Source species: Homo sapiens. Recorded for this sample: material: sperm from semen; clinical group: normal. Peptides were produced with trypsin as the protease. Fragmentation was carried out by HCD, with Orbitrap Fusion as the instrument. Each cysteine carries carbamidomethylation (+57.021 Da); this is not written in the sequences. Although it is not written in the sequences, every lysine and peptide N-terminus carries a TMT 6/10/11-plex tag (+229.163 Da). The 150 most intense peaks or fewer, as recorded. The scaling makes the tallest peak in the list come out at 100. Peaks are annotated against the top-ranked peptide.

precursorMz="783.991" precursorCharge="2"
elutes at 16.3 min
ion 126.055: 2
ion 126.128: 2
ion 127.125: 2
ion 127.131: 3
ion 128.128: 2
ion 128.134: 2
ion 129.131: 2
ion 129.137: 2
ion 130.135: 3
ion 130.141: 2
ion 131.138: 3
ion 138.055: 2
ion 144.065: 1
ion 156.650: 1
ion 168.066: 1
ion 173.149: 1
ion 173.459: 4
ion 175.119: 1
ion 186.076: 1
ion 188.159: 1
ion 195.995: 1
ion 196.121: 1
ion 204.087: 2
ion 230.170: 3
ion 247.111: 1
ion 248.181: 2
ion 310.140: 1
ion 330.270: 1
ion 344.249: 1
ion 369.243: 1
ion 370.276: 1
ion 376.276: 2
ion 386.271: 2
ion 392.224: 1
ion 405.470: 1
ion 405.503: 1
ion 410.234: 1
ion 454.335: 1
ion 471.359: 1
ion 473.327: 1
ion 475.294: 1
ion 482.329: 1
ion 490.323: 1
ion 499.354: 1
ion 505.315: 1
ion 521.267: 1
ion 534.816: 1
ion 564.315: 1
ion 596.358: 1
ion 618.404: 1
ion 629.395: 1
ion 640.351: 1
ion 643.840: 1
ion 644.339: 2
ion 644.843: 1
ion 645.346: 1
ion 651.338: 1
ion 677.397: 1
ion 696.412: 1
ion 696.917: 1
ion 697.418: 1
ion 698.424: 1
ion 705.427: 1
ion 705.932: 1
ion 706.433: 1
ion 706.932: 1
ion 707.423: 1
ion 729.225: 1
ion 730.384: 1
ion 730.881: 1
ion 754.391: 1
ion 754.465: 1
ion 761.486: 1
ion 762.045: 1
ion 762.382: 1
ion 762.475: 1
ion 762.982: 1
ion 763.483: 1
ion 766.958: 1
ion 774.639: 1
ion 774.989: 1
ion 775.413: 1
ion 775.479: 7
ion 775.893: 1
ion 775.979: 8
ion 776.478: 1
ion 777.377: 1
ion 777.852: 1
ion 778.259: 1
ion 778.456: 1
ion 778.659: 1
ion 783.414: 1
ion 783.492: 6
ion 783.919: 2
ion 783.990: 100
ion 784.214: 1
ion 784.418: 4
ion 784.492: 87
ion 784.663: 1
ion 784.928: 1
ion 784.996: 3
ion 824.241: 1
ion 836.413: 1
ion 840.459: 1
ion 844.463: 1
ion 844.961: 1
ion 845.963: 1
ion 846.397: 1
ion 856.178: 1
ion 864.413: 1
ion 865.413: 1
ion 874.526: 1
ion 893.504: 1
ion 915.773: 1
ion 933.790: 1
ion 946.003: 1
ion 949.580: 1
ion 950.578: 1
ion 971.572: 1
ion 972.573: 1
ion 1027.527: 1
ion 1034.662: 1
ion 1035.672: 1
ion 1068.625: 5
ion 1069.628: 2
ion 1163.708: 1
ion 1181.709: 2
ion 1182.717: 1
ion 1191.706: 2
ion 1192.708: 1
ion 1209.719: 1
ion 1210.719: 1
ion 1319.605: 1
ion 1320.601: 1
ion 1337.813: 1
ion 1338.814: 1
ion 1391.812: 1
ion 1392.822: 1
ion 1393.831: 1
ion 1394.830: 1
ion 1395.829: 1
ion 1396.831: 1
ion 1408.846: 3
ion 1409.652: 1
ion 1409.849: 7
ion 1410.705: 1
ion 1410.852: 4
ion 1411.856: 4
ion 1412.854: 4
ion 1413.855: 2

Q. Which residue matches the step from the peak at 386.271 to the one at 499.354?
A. That is a gap of 113.083, so it matches leucine or isoleucine (L/I) (residue mass 113.084).

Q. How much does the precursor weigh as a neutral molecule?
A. Subtract 1.00728 from the m/z and multiply the result by 2: 1565.967 Da.

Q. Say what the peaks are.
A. y1 +K (376.28); y2 +E (505.32); y3 +I (618.40); y5 +QQ (874.53); y6 +P (971.57); y7 +P (1068.63); y7 2+ (534.82); y8 +L (1181.71); b1 +R (386.27); b2 +L (499.35); b6 (949.58); b6 2+ (475.29); b8 +IE (1191.71); b8 2+ (596.36); y8-H2O (1163.71); b2-NH3 (482.33); a2 (471.36); parent-H2O 2+ (774.99); parent-NH3 2+ (775.48); parent 2+ (783.99); int. PPQQI (564.32); intact tag (230.17); reporter ion (126.13); reporter ion (127.13); reporter ion (127.13); reporter ion (128.13); reporter ion (128.13); reporter ion (129.13); reporter ion (129.14); reporter ion (130.14); reporter ion (130.14); reporter ion (131.14); parent-NH3 2+ M+1 (775.98); parent-NH3 2+ M+2 (776.48); parent 2+ M+1 (784.49); parent 2+ M+2 (785.00); b6 M+1 (950.58); y6 M+1 (972.57); y7 M+1 (1069.63); y8 M+1 (1182.72); b8 M+1 (1192.71)

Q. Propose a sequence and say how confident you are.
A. RLPPQQIEK, 0.99